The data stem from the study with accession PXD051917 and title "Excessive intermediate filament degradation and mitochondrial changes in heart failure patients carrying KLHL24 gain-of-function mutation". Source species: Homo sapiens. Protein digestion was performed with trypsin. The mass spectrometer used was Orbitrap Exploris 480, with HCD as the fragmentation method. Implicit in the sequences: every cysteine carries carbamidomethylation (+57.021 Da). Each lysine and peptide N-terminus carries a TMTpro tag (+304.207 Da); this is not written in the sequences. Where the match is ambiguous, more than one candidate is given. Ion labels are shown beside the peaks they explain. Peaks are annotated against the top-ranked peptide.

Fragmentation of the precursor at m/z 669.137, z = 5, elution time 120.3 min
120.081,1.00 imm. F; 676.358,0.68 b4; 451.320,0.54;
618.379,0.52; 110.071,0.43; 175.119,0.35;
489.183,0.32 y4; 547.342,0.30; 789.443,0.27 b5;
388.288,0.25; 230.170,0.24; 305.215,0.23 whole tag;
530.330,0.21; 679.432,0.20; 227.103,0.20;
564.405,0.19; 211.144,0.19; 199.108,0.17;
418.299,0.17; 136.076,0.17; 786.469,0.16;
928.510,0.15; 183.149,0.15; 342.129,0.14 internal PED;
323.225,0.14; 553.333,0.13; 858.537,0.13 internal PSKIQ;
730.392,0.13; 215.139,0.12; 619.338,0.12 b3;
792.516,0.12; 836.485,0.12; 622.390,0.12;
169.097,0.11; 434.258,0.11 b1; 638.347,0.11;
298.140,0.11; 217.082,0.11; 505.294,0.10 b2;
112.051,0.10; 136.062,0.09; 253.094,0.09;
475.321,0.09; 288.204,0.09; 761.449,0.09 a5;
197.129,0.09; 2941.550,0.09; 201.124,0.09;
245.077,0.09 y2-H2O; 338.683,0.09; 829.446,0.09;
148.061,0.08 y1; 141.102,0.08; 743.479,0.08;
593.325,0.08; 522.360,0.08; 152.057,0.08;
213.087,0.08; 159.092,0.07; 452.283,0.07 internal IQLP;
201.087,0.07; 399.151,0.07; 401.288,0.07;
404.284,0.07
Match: EANGLPIMESNCFDPSKIQLPEDE, fairly confident
Modified residues: only the fixed ones
Elemental formula: C132[13C]14H231N31[15N]4O49S2
Intensity explained: 31%
Bond coverage: 7 of 23
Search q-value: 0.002
Protein match: NADH dehydrogenase [ubiquinone] 1 beta subcomplex subunit 11, mitochondrial (NDUFB11, Q9NX14)
Neutral mass: 3340.649 Da